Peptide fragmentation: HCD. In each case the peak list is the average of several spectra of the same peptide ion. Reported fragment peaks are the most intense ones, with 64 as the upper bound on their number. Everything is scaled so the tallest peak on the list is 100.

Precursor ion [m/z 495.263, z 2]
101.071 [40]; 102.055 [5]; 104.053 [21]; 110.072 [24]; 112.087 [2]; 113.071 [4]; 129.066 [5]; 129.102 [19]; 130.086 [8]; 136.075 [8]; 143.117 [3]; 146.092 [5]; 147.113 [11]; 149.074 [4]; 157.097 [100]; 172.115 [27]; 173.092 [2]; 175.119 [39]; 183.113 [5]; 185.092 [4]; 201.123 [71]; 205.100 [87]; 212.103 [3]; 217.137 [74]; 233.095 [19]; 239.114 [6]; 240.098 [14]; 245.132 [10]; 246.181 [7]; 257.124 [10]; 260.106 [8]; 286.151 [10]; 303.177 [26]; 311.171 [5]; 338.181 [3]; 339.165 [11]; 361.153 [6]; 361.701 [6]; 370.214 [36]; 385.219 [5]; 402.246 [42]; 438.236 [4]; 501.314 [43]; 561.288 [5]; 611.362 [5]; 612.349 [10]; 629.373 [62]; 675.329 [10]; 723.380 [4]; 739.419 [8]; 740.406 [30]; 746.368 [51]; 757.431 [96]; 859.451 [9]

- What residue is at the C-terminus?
  R, that is, arginine.

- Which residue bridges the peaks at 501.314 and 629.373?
  For a gap of 128.059, the match is glutamine (Q), with residue mass 128.059.

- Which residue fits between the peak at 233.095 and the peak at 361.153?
  The step is 128.058; glutamine (Q) has residue mass 128.059 and matches it.

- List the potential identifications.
  1. TMQQVVQR (prob. 0.99)

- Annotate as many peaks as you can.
  101.07 (immonium Q); 104.05 (immonium M); 112.09 (immonium R-NH3); 175.12 (y1); 205.10 (a2); 233.10 (b2); 257.12 (internal QQ); 260.11 (internal MQ); 286.15 (y2-NH3); 303.18 (y2); 361.15 (b3); 385.22 (y3-NH3); 402.25 (y3); 501.31 (y4); 612.35 (y5-NH3); 629.37 (y5); 740.41 (y6-NH3); 757.43 (y6)

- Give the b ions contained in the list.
  b2 and b3.

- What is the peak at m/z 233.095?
  The ion b2 gives the peak at m/z 233.095; it corresponds to the first 2 residues (TM), charge 1+.

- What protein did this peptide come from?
  Penicillin-binding protein 1B (mrcB, P02919), residues 673 to 680.

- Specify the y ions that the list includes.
  y1, y2, y3, y4, y5 and y6.